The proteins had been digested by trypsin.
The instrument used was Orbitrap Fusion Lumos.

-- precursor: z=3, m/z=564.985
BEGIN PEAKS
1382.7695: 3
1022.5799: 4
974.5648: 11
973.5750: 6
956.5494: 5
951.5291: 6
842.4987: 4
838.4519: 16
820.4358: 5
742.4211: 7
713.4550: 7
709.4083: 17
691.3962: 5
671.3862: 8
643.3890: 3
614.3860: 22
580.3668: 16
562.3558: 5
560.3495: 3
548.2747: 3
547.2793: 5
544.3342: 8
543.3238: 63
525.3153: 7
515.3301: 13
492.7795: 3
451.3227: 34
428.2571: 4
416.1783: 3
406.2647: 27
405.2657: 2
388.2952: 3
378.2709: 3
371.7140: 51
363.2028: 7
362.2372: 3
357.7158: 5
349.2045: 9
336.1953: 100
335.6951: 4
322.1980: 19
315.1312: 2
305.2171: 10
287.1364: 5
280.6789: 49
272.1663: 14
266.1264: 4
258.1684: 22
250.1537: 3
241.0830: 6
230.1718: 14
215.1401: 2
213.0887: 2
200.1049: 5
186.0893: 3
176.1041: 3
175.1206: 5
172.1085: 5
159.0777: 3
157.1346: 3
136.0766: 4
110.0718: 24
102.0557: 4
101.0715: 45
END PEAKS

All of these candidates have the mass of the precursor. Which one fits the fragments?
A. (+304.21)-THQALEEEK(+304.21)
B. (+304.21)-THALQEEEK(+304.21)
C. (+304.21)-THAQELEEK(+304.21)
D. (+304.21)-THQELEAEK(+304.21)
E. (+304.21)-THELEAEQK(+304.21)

A: (+304.21)-THQALEEEK(+304.21). The counts of b and y ions that match are 15 for A, 9 for B, 10 for C, 8 for D and 4 for E.

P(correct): 99%
Fragment ions: b3^2 (336.1953) | b2 (543.3238) | b4^2 (371.7140) | immonium Q (101.0715) | y1 (451.3227) | b1 (406.2647) | immonium H (110.0718) | y3 (709.4083) | y4 (838.4519) | y2 (580.3668) | b2^2 (272.1663) | a2 (515.3301) | intact tag (305.2171) | b3 (671.3862) | b2-H2O (525.3153) | b4 (742.4211) | b4-NH3^2 (363.2028) | y5 (951.5291) | y4-H2O (820.4358) | y2-H2O (562.3558) | y3-H2O (691.3962) | internal QA-CO (172.1085) | internal QA (200.1049) | immonium E (102.0557) | b5^2 (428.2571) | internal HQ (266.1264) | y6 (1022.5799) | a1 (378.2709) | b6^2 (492.7795) | a3 (643.3890)